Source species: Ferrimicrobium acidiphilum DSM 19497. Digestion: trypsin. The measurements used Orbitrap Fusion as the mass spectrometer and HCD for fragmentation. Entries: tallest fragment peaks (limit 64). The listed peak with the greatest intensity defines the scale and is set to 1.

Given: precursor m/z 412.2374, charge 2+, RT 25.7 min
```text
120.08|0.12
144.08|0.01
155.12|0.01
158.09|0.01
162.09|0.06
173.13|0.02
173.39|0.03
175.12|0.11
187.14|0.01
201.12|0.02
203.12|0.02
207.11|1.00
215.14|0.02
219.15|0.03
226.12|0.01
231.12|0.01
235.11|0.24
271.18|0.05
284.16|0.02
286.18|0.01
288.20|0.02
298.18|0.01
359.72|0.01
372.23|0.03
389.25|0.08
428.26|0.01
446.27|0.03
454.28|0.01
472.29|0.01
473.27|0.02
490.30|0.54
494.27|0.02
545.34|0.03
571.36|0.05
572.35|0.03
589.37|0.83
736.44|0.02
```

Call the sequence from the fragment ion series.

A neutral mass of 822.460 Da follows from the precursor at m/z 412.2374 with charge 2+.

y series, C-terminal end first, starting from the mass of water plus a proton (19.018):
y1 175.12: +156.10 = R
y2 288.20: +113.08 = L/I
y3 389.25: +101.05 = T
y4 490.30: +101.05 = T
y5 589.37: +99.07 = V
y6 736.44: +147.07 = F
Remaining mass between the last y ion and MH+: 87.03 = S

Peptide: SFVTTLR | calculated mass: 822.460 Da. The mass differences alone cannot distinguish L from I.

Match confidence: 99%
Peak annotations: 120.08 -> immonium F, 158.09 -> y(1)-NH3+, 173.13 -> int. VT-CO, 175.12 -> y(1)+, 187.14 -> int. TL-CO, 201.12 -> int. VT, 207.11 -> a(2)+, 215.14 -> int. TL, 235.11 -> b(2)+, 271.18 -> y(2)-NH3+, 286.18 -> y(5)-H2O++, 288.20 -> y(2)+, 359.72 -> y(6)-H2O++, 372.23 -> y(3)-NH3+, 389.25 -> y(3)+, 472.29 -> y(4)-H2O+, 473.27 -> y(4)-NH3+, 490.30 -> y(4)+, 571.36 -> y(5)-H2O+, 589.37 -> y(5)+, 736.44 -> y(6)+